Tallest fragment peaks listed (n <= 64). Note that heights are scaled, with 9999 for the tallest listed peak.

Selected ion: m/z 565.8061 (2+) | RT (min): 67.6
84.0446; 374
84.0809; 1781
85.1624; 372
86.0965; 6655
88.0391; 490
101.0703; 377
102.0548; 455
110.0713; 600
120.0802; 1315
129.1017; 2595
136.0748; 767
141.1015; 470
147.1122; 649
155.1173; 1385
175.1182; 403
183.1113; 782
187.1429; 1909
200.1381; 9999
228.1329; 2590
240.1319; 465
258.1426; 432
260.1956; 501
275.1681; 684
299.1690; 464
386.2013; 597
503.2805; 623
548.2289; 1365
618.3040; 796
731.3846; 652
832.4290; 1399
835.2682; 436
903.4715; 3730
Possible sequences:
  NIATIDVEQK, probability 0.99
Monoisotopic mass: 1129.5979 Da
Error: -0.2 ppm
Bond coverage: 7 of 9
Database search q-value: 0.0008
Species: Saccharomyces cerevisiae
Stretches of unproven order: N1-I2, V7-E8
Peak annotations:
84.0446; 374 (Imm-E-H2O)
84.0809; 1781 (Imm-K-NH3)
85.1624; 372 (unassigned)
86.0965; 6655 (Imm-L/I)
88.0391; 490 (Imm-D)
101.0703; 377 (Imm-Q)
102.0548; 455 (Imm-E)
110.0713; 600 (unassigned)
120.0802; 1315 (unassigned)
129.1017; 2595 (y1-H2O)
136.0748; 767 (unassigned)
141.1015; 470 (unassigned)
147.1122; 649 (y1)
155.1173; 1385 (unassigned)
175.1182; 403 (unassigned)
183.1113; 782 (unassigned)
187.1429; 1909 (unassigned)
200.1381; 9999 (a2)
228.1329; 2590 (b2)
240.1319; 465 (unassigned)
258.1426; 432 (y2-NH3)
260.1956; 501 (unassigned)
275.1681; 684 (y2)
299.1690; 464 (b3)
386.2013; 597 (y3-H2O)
503.2805; 623 (y4)
548.2289; 1365 (unassigned)
618.3040; 796 (y5)
731.3846; 652 (y6)
832.4290; 1399 (y7)
835.2682; 436 (unassigned)
903.4715; 3730 (y8)

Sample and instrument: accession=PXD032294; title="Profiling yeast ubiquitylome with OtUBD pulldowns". The biological material was derived from Saccharomyces cerevisiae. Experimental condition: material: whole cell lysate, affinity pulldown eluate; medium: YPD; time: mid-exponential phase. The digest was prepared with trypsin. MS instrument: Q Exactive.